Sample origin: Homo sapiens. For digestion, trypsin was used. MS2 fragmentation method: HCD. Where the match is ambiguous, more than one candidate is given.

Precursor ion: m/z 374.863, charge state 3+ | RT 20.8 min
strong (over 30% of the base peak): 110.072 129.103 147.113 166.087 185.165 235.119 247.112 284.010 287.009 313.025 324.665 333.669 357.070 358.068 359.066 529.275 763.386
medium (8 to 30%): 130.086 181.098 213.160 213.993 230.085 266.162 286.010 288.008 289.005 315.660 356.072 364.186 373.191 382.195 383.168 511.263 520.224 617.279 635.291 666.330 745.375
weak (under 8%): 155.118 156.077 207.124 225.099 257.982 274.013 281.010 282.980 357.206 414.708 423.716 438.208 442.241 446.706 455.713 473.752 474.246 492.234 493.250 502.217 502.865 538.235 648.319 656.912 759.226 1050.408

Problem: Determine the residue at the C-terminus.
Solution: That is lysine (K).

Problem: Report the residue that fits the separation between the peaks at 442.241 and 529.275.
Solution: Observed difference: 87.034. Matching residue: serine (S). Residue mass: 87.032.

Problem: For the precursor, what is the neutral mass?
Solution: Neutral mass = 3 × (m/z − 1.00728) = 1121.567 Da.

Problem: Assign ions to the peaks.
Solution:
y1: 147.113
y4: 442.241
y5: 529.275
y6: 666.330
y6²⁺: 333.669
y7: 763.386
y7²⁺: 382.195
y8²⁺: 455.713
b2: 213.160
y1-H2O: 129.103
y1-NH3: 130.086
y2-H2O: 266.162
y5-H2O: 511.263
y6-H2O: 648.319
y6-H2O²⁺: 324.665
y7-H2O: 745.375
y7-H2O²⁺: 373.191
y8-CH4SO²⁺: 423.716
y8-H2O²⁺: 446.706
a2: 185.165
internal HSSA: 383.168
internal PHSSAH: 617.279
Imm-H: 110.072

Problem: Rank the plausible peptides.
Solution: LVM[+15.9949]PHSSAHK [confident]

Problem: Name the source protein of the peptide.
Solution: HLA class II histocompatibility antigen, DM beta chain (HLA-DMB, P28068), residues 155 to 164.

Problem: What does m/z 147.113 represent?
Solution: m/z: 147.113 | Ion: y1 | Description: the last residue (K), charge 1+

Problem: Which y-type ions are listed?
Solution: y1, y4, y5, y6, y7 and y8.

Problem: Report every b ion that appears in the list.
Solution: b2.